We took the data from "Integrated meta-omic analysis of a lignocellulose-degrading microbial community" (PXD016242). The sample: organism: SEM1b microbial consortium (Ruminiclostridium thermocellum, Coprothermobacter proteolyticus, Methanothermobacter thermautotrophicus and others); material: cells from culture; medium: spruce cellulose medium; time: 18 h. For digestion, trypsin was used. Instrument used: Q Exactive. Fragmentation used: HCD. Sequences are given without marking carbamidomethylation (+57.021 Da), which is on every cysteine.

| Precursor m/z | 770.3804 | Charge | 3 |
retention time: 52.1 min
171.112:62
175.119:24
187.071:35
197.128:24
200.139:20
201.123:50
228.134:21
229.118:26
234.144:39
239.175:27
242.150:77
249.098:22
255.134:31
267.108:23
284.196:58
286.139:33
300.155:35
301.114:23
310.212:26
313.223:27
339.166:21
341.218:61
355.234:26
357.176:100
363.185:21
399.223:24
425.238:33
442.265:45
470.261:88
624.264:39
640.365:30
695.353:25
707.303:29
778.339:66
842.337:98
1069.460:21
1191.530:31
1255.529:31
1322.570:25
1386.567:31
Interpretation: ADIGLIGLAVMGENLAM(ox)NM(ox)ESK
P(correct): 0.99
Other contenders: none close
Backbone bonds with an ion: 12 of 21 | Order not fixed by the main ion series: A1-D2, I6-G7, L8-V10, G12-E13, N14-L15, A16-M17, N18-M19, S21-K22
Fragment ions: 357.176 is b4, 842.337 is y7, 470.261 is b5, 242.150 is internal GLA, 778.339 is y7-CH4SO, 341.218 is internal GLIG, 284.196 is internal IGL, 442.265 is a5, 624.264 is y5, 234.144 is y2, 300.155 is b3, 187.071 is b2, 286.139 is internal DIG, 1255.529 is y11, 1191.530 is y11-CH4SO, 1386.567 is y12, 640.365 is b7, 707.303 is y6-CH4SO, 355.234 is internal IGLA, 1322.570 is y12-CH4SO, 399.223 is internal DIGL, 301.114 is internal GEN, 363.185 is y3, 1069.460 is y9, 339.166 is b4-H2O